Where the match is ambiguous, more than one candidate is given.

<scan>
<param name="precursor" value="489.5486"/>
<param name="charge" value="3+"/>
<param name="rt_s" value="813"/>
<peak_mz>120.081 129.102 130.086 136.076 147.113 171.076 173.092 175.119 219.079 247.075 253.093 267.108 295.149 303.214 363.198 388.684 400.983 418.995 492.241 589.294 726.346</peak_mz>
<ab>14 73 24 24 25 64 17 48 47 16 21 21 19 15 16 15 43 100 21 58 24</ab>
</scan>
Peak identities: 175.119 [y1 +R], 363.198 [y3 +ST], 492.241 [y4 +E], 589.294 [y5 +P], 295.149 [y5²⁺], 726.346 [y6 +H], 247.075 [b2 +DM], 219.079 [a2]
Best candidate: DMIDHEHPESTR [almost certain]
Formula: C59H91N19O23S
Error: -1.1 ppm
Observed mass: 1465.624 Da

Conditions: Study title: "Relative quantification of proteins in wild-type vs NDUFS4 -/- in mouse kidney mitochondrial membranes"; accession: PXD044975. Source organism: Mus musculus. Sample details: material: kidney mitochondrial membranes; genotype: wild type; health: healthy; time: age 4-5 weeks. The peptides come from proteins digested with trypsin. Note that the data were acquired on Q Exactive HF with HCD fragmentation.